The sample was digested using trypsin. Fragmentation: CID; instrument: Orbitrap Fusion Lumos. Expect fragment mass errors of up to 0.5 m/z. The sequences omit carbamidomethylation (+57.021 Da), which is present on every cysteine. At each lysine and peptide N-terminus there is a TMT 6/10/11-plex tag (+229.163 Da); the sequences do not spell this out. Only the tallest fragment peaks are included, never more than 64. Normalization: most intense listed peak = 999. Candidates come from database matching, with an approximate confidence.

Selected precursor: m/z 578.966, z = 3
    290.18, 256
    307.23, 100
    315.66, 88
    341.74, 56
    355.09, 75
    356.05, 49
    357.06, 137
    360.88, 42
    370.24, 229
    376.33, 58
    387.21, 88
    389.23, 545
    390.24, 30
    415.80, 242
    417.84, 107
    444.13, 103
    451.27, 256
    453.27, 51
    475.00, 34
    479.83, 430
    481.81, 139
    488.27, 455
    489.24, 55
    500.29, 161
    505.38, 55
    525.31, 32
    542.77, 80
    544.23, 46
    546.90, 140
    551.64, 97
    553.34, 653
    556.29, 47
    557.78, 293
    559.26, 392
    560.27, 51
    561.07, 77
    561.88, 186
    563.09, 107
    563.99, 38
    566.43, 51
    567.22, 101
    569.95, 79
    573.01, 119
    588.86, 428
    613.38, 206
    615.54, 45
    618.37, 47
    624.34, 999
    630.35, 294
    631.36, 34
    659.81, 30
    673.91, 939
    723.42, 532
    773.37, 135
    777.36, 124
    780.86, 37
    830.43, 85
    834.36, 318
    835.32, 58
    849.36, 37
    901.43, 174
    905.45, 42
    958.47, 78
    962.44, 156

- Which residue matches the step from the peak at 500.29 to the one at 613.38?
  The step is 113.09; leucine or isoleucine (L/I) has residue mass 113.08 and matches it.

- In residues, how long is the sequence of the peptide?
  Residue count: 15.

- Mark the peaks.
  y2 (290.18); y6(2+) (315.66); y3 (389.23); y3+i (390.24); y8(2+) (417.84); b7(2+) (451.27); y9(2+) (453.27); b8(2+) (479.83); y10(2+) (481.81); y4 (488.27); y4+i (489.24); b3 (500.29); b9-18(2+) (544.23); b9(2+) (553.34); y5 (559.26); y5+i (560.27); y11(2+) (561.88); parent-18(3+) (573.01); b10(2+) (588.86); b4 (613.38); y12(2+) (618.37); b11(2+) (624.34); y6 (630.35); y6+i (631.36); b12(2+) (673.91); b13(2+) (723.42); b5 (773.37); y7 (777.36); b14(2+) (780.86); b6 (830.43); y8 (834.36); y8+i (835.32); b7 (901.43); y9 (905.45); b8 (958.47); y10 (962.44)

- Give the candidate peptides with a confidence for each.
  AAQLCGAGM[+15.9949]AAVVDR
Confidence: very strong, 99%

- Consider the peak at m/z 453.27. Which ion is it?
  m/z 453.27 is due to y9(2+), that is, the last 9 residues (AGMAAVVDR), charge 2+.